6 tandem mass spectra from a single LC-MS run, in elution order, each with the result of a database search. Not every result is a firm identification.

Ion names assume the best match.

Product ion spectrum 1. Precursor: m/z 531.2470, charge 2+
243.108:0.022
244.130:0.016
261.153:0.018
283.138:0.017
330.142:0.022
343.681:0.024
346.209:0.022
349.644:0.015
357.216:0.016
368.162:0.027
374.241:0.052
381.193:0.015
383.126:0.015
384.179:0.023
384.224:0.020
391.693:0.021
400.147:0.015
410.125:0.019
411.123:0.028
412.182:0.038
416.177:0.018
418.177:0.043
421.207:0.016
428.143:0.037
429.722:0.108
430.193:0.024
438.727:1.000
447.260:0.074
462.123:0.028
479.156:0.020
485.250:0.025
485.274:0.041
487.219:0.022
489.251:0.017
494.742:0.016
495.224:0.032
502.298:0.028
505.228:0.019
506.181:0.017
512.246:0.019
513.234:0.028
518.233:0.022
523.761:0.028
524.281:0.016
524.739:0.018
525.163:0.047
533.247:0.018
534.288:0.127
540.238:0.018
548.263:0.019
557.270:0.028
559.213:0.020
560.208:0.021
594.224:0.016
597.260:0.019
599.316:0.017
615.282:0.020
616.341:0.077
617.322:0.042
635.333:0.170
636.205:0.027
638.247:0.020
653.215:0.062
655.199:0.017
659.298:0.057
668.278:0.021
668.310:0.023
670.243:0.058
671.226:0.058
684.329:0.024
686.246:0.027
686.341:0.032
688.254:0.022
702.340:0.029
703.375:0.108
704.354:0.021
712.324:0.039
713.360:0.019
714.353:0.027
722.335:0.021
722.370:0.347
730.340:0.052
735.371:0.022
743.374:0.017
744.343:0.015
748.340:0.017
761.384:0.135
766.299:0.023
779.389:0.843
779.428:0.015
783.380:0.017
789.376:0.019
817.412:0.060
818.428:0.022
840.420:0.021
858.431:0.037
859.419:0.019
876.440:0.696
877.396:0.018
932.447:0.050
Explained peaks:
- 703.38: y6
- 616.34: y5
- 817.41: y7
- 670.24: b6-H2O
- 671.23: b6-NH3
- 374.24: y3
- 932.45: y8
- 485.27: y4-NH3
- 428.14: b4-H2O
- 686.34: y6-NH3
- 502.30: y4
- 343.68: y6-NH3++
- 688.25: b6
- 261.15: y2
- 599.32: y5-NH3
- 244.13: y2-NH3
- 357.22: y3-NH3
Best match: EDNSNQINK (about even) or EDNSNQLNK (about even)
The sequence fits with Ile and with Leu.

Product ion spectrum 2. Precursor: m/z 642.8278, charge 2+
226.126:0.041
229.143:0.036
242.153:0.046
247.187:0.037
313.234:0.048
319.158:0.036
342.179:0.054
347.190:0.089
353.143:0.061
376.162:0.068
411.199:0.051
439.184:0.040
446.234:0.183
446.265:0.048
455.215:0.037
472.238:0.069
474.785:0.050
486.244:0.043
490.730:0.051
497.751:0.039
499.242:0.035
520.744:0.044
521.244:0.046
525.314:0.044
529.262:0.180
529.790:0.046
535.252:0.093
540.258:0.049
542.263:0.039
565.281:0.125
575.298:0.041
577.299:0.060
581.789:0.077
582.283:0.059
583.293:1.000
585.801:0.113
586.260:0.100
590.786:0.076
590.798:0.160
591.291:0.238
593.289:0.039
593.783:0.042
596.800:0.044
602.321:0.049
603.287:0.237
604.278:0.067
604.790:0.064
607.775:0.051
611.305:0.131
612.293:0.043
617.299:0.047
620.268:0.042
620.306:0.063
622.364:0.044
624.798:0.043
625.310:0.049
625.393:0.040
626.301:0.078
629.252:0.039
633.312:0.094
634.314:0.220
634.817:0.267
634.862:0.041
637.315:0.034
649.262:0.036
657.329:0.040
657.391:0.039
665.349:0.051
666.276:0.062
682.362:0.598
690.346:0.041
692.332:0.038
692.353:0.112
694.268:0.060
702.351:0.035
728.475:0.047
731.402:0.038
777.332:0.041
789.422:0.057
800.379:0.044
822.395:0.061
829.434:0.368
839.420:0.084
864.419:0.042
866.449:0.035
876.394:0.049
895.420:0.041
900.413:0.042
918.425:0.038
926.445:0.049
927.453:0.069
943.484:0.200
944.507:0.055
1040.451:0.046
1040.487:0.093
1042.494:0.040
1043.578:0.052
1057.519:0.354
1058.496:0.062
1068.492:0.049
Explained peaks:
- 583.29: y5
- 682.36: y6
- 829.43: y7
- 1057.52: y9
- 634.82: precursor-NH3++ iso1
- 603.29: b5
- 634.31: precursor-NH3++
- 943.48: y8
- 446.23: y4
- 529.26: y9++
- 565.28: y5-H2O
- 585.80: y10++
- 586.26: b5-NH3
- 1040.49: y9-NH3
- 839.42: b7
- 472.24: y8++
- 376.16: NNF internal
- 822.40: b7-NH3
- 577.30: y10-NH3++
- 342.18: b3
- 665.35: y6-NH3
- 411.20: b7-H2O++
- 926.45: b8
- 521.24: y9-NH3++ iso1
- 520.74: y9-NH3++
- 455.22: b8-NH3++
- 702.35: b6
Best match: NLNNFVHSSPR (almost certain)

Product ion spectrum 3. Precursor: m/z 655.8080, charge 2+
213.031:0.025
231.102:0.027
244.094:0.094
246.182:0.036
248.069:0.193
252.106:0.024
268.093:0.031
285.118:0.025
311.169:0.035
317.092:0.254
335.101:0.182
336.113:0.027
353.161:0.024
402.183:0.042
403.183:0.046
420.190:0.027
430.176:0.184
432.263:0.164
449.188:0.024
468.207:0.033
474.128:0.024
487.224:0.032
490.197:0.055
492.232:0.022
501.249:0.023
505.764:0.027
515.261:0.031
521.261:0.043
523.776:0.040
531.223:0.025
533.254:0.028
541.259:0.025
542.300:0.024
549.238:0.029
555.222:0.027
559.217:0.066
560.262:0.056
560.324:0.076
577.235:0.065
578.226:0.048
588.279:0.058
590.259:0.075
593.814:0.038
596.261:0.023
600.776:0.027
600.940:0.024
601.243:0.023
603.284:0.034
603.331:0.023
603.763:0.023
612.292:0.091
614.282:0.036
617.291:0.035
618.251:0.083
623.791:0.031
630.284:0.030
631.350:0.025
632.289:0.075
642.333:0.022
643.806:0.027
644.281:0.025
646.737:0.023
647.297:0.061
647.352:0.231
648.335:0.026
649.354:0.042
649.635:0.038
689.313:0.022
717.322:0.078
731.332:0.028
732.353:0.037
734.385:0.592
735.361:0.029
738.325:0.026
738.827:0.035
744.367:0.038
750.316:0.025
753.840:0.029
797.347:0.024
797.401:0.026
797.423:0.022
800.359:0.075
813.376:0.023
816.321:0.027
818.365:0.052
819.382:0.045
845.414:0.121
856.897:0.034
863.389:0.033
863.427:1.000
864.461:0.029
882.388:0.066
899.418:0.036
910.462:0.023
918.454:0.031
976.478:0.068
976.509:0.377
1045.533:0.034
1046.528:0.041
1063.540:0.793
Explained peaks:
- 863.43: y7
- 1063.54: y9
- 734.39: y6
- 976.51: y8
- 317.09: b3-H2O
- 647.35: y5
- 248.07: b2
- 430.18: b4-H2O
- 335.10: b3
- 432.26: y3
- 845.41: y7-H2O
- 612.29: y10++
- 560.32: y4
- 559.22: b5-H2O
- 577.24: b5
- 647.30: precursor-NH3++
- 490.20: C[Carbamidomethyl]SIE internal
- 1046.53: y9-NH3
- 246.18: y2
- 603.28: y10-H2O++
- 1045.53: y9-H2O
- 549.24: a5
- 501.25: SQWV internal
Best match: SC[Carbamidomethyl]SIESSQWVK (almost certain)

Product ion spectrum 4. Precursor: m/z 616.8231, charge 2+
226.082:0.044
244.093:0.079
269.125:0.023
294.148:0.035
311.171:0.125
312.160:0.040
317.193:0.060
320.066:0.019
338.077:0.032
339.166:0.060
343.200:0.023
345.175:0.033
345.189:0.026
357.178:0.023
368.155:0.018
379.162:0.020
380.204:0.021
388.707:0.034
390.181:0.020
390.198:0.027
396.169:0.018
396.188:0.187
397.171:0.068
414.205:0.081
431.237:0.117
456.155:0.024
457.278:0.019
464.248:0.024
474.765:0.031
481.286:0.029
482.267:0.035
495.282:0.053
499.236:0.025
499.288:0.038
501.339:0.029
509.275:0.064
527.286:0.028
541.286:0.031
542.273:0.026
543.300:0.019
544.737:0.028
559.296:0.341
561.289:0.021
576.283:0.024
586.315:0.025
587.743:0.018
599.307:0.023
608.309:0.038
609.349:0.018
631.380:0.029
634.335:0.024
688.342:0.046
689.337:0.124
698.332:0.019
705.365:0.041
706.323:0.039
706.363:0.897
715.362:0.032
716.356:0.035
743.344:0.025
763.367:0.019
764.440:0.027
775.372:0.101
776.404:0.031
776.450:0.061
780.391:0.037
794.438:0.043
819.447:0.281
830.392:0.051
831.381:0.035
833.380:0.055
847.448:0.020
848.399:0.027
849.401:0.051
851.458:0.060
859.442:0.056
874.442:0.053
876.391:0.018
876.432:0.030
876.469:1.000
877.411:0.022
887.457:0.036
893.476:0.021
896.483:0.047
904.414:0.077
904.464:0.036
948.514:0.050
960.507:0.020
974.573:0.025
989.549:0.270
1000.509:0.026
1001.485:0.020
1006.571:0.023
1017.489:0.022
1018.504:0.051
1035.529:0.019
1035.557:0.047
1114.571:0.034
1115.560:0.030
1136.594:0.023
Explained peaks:
- 876.47: y8
- 706.36: y6
- 559.30: y5
- 819.45: y7
- 989.55: y9
- 396.19: b4-H2O
- 689.34: y6-NH3
- 431.24: y4
- 244.09: b2
- 397.17: b4-NH3
- 509.28: b5-H2O
- 317.19: y3
- 339.17: b3-H2O
- 859.44: y8-NH3
- 495.28: y9++
- 226.08: b2-H2O
- 499.29: a5
- 608.31: precursor-NH3++
- 345.18: y6-NH3++
- 527.29: b5
- 542.27: y5-NH3
- 357.18: b3
Best match: ENIGLFQNAAR (almost certain)

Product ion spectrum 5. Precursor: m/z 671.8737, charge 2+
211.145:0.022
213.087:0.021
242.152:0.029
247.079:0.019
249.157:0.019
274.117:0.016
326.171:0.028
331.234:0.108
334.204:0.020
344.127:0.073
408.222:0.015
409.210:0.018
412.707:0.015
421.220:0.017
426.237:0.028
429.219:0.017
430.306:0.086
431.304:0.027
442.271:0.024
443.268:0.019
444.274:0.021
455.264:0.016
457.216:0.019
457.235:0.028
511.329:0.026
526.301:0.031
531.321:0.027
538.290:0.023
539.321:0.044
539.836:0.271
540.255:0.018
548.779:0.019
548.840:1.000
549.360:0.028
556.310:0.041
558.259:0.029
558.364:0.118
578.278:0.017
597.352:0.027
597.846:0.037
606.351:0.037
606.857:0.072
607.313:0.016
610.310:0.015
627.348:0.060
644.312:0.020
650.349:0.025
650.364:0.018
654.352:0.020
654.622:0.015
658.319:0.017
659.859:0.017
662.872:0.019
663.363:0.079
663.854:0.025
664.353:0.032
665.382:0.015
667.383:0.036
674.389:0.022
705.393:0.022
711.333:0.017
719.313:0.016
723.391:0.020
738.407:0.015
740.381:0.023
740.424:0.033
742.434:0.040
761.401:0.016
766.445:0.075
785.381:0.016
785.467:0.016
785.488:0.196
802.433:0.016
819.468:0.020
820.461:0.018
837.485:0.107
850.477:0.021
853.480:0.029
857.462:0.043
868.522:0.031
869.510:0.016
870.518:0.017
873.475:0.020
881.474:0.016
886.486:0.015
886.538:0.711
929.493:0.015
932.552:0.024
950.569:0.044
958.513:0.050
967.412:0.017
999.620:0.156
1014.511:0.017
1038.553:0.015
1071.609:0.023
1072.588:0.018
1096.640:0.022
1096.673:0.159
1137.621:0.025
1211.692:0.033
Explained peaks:
- 548.84: y10++
- 886.54: y8
- 539.84: y10-H2O++
- 785.49: y7
- 1096.67: y10
- 999.62: y9
- 558.36: y5
- 430.31: y4
- 663.36: precursor-NH3++
- 344.13: b3
- 539.32: PLTNL internal
- 606.35: y11++
- 597.85: y11-NH3++
- 1211.69: y11
- 868.52: y8-H2O
- 242.15: LQ internal
- 558.26: b5
- 326.17: DPL internal
- 426.24: PLTN internal
- 597.35: y11-H2O++
- 211.15: PL internal
- 213.09: DP internal
- 457.22: b4
- 662.87: precursor-H2O++
- 247.08: b2
- 540.26: b5-H2O
- 429.22: a4
- 870.52: y8-NH3 iso1
- 785.38: b7
- 869.51: y8-NH3
Best match: MDPLTNLQIAVK (almost certain)

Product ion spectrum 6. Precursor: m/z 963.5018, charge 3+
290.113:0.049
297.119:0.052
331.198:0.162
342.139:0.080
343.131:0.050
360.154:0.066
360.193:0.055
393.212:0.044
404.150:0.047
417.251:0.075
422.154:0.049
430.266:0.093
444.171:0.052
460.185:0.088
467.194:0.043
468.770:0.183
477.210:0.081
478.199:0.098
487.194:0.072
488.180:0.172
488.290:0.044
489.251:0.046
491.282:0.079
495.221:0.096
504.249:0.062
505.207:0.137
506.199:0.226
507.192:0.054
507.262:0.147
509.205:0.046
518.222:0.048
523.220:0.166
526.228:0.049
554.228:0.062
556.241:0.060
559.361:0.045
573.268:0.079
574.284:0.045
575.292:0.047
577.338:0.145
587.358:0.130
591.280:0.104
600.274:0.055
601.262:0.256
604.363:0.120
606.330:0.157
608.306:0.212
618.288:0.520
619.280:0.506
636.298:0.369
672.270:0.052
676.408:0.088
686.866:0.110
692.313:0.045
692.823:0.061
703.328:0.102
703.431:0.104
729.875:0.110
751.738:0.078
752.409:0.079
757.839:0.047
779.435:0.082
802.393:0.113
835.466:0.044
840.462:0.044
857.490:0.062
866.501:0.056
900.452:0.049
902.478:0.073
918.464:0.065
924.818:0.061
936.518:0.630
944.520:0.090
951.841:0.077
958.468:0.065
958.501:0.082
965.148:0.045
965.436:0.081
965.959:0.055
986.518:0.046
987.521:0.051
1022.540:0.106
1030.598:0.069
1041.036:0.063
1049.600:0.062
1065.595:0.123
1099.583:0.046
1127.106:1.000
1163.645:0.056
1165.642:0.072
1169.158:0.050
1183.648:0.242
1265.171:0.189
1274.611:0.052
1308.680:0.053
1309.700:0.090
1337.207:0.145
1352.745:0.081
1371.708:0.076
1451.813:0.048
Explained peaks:
- 1127.11: y20++
- 618.29: b6-H2O
- 619.28: b6-NH3
- 636.30: b6
- 1183.65: y21++
- 608.31: a6
- 1265.17: y22++
- 523.22: b5
- 1337.21: y24++
- 505.21: b5-H2O
- 1065.60: y9
- 604.36: y5
- 703.43: y6
- 703.33: PLAYEE internal
- 495.22: a5
- 1352.75: y12
- 342.14: b4-H2O
- 491.28: y4
- 1371.71: b25++
- 360.15: b4
- 866.50: y7
- 1308.68: y23++
- 343.13: b4-NH3
- 422.15: YEE internal
- 900.45: b9-NH3
- 1451.81: y13
- 986.52: y17++
- 574.28: PLAYE internal
- 840.46: y15++
Best match: TNGSYLPLAYEEVVSTVQAYVLTDKK (almost certain)

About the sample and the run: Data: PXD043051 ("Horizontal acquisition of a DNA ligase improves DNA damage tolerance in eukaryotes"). Origin (species): Adineta vaga. Sample details: material: whole animal soluble protein extract. The proteins underwent trypsin digestion. Acquisition was done on timsTOF Pro.